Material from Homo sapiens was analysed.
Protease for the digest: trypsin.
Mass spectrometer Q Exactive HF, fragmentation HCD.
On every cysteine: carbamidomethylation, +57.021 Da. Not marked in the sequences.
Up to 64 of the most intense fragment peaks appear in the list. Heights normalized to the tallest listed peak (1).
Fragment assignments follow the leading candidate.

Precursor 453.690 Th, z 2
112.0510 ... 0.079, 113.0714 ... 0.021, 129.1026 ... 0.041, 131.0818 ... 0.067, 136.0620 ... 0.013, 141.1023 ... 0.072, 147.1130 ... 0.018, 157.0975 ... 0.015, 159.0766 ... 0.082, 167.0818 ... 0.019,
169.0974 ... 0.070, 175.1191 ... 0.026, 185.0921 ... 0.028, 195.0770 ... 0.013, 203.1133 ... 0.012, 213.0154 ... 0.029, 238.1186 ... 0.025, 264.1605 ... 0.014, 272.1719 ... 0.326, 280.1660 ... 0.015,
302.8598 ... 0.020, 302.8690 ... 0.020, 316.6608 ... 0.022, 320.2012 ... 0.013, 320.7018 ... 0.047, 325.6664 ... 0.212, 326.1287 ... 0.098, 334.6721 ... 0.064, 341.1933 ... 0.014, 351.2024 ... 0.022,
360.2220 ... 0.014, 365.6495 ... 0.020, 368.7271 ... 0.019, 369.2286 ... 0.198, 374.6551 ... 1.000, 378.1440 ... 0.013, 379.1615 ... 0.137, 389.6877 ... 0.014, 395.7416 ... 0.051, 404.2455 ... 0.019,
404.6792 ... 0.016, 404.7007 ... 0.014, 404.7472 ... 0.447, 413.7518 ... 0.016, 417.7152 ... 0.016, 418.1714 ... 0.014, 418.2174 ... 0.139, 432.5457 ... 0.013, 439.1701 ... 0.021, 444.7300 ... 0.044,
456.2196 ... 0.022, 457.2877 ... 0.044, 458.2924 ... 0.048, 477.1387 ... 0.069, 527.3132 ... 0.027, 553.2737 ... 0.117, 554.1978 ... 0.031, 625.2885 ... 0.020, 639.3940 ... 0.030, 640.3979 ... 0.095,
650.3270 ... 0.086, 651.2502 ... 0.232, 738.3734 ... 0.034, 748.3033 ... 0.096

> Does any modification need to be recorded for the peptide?
Yes, namely phosphorylation on S6.

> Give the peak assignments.
175.1191 (y1 +R), 272.1719 (y2 +P), 439.1701 (y3 +S[Phospho]), 554.1978 (y4 +D), 651.2502 (y5 +P), 326.1287 (y5^2), 748.3033 (y6 +P), 374.6551 (y6^2), 418.1714 (y7^2 +S), 159.0766 (b2 +AS), 341.1933 (y3-H3PO4), 456.2196 (y4-H3PO4), 553.2737 (y5-H3PO4), 650.3270 (y6-H3PO4), 325.6664 (y6-H3PO4^2), 365.6495 (y6-H2O^2), 238.1186 (b3-H2O), 131.0818 (a2), 404.7007 (prec-H3PO4^2), 157.0975 (int. SP-CO), 167.0818 (int. SP-H2O), 185.0921 (int. SP), 477.1387 (int. PPDS[Phospho])

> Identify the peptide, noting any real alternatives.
{"ASPPDS[Phospho]PR": 0.99}